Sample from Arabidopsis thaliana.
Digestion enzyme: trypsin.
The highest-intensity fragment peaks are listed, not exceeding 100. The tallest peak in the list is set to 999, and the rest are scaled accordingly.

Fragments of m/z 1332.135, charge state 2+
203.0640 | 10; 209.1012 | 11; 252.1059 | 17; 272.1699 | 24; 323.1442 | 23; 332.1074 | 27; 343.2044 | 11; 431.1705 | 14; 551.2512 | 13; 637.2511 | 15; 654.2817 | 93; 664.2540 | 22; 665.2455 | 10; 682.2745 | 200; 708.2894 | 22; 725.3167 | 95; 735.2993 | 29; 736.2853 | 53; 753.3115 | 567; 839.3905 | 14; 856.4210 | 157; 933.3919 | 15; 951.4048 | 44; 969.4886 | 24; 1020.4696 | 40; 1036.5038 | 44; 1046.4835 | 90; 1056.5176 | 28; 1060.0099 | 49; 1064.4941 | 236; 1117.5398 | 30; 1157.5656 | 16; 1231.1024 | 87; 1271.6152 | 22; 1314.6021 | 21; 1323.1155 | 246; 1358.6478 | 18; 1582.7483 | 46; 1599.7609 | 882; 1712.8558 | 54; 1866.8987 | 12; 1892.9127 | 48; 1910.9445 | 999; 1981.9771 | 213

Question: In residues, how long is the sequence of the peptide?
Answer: It has 26 residues.

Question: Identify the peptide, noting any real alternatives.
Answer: SDEVNHAPTIPGSSNTSLPSQSNAPR
Probability: 99%

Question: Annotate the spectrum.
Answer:
m/z 203.0640: b2
m/z 209.1012: internal HA
m/z 252.1059: internal NH
m/z 272.1699: y2
m/z 323.1442: internal NHA
m/z 332.1074: b3
m/z 343.2044: y3
m/z 431.1705: b4
m/z 654.2817: a6
m/z 664.2540: b6-H2O
m/z 665.2455: b6-NH3
m/z 682.2745: b6
m/z 725.3167: a7
m/z 735.2993: b7-H2O
m/z 736.2853: b7-NH3
m/z 753.3115: b7
m/z 839.3905: y8-NH3
m/z 856.4210: y8
m/z 933.3919: b9-H2O
m/z 951.4048: b9
m/z 969.4886: y9
m/z 1036.5038: a10
m/z 1046.4835: b10-H2O
m/z 1056.5176: y10
m/z 1060.0099: y21++
m/z 1064.4941: b10
m/z 1157.5656: y23-H2O++
m/z 1231.1024: y24++
m/z 1271.6152: y12
m/z 1323.1155: p-H2O++
m/z 1358.6478: y13
m/z 1582.7483: y16-NH3
m/z 1599.7609: y16
m/z 1712.8558: y17
m/z 1892.9127: y19-H2O
m/z 1910.9445: y19
m/z 1981.9771: y20

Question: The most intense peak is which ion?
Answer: The ion y19 accounts for m/z 1910.9445: the last 19 residues (PTIPGSSNTSLPSQSNAPR), charge 1+.

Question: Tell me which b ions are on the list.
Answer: b2, b3, b4, b6, b7, b9 and b10.

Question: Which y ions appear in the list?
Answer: y2, y3, y8, y9, y10, y12, y13, y16, y17, y19, y20, y21 and y24.

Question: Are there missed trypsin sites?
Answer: No, none.